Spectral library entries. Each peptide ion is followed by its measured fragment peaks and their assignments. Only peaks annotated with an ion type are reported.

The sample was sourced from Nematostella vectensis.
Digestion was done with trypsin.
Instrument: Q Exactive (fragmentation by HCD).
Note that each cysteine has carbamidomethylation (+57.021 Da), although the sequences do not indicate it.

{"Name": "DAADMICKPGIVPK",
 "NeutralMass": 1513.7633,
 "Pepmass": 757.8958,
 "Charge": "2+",
 "peak_mz": [129.103,130.087,147.113,159.077,187.072,226.156,244.166,258.110,310.213,343.235,373.135,504.177,610.396,617.261,898.523,1011.597,1172.529,1271.625],
 "int": [55,8,19,12,29,12,100,11,8,13,24,22,19,12,23,10,8,19],
 "ann": ["y1-H2O","y1-NH3","y1","a2","b2","y2-H2O","y2","b3","int. IVP","y3","b4","b5","y6","b6","y8","y9","b11","b12"]}
P(correct): 99%